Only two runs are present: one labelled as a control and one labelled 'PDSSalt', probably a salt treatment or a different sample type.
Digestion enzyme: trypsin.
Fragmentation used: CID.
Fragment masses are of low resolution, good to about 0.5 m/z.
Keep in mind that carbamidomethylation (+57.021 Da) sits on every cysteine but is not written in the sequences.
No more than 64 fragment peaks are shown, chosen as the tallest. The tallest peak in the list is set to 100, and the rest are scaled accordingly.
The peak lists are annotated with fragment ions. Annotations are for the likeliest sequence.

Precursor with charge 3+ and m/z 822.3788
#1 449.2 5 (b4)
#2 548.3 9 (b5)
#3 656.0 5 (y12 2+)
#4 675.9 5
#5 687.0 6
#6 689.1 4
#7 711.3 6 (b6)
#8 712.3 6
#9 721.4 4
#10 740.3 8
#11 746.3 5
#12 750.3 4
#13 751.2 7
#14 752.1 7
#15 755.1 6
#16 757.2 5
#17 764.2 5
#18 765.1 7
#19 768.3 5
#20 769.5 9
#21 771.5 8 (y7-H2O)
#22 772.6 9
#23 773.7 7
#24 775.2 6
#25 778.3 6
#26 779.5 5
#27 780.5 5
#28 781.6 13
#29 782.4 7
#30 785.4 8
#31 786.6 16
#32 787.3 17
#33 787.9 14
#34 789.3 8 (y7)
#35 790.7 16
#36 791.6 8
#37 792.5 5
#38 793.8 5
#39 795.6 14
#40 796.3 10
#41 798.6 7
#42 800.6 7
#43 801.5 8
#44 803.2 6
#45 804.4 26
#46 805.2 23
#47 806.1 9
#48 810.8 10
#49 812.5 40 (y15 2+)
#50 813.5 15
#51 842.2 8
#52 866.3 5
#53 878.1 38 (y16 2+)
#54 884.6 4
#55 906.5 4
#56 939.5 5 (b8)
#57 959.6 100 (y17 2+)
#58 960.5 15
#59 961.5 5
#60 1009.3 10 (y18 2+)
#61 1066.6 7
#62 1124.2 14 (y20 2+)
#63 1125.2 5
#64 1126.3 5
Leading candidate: FADDVYMPTDEPHGTIEATLSR
Confidence: high, 99%
Next best: none
Precursor error: -2.9 ppm | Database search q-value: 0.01 | Measured neutral mass: 2464.115 Da | Order taken from the database: F1-A2, T9-D10, E11-T15, I16-R22